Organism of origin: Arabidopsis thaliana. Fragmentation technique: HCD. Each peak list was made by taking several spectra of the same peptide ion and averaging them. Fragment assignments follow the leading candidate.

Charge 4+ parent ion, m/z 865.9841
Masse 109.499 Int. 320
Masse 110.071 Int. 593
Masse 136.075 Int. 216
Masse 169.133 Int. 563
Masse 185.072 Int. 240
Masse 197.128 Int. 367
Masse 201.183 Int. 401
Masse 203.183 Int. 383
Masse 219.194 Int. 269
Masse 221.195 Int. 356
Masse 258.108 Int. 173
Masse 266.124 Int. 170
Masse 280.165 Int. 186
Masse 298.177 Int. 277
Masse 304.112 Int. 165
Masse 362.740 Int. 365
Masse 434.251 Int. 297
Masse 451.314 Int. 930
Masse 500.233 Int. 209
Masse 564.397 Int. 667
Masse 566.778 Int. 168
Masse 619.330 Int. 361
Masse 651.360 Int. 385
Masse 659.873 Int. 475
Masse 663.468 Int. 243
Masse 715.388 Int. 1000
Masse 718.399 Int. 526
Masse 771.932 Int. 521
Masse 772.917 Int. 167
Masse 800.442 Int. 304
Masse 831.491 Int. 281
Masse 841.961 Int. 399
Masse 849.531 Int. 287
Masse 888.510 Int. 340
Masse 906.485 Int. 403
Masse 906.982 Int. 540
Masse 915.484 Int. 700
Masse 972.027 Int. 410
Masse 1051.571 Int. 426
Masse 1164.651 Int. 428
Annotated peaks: 110.071 imm. H, 136.075 imm. Y, 169.133 PV-CO internal, 197.128 PV internal, 258.108 AGE internal, 266.124 HQ internal, 280.165 PVT-H2O internal, 298.177 PVT internal, 304.112 TSD internal, 434.251 b1, 451.314 y1, 500.233 PVTSD internal, 564.397 y2, 619.330 b3, 651.360 b9++, 663.468 y3, 715.388 b10++, 718.399 b4, 771.932 b11++, 800.442 b12++, 831.491 b5, 841.961 b13-H2O++, 849.531 y5, 888.510 b6, 906.485 b14-H2O++, 906.982 b14-NH3++, 915.484 b14++, 972.027 b15++, 1051.571 b7, 1164.651 b8
Peptide matches:
1. (+304.21)-EGQVIGYLHQLGTELPVTSDVAGEVLK(+304.21) (0.99)
Mods: an iTRAQ 8-plex tag on the N-terminus and an iTRAQ 8-plex tag on K27 | Theoretical neutral mass: 3459.9075 Da | Order not shown by the fragments: G2-Q3, T13-E14, P16-A22, G23-E24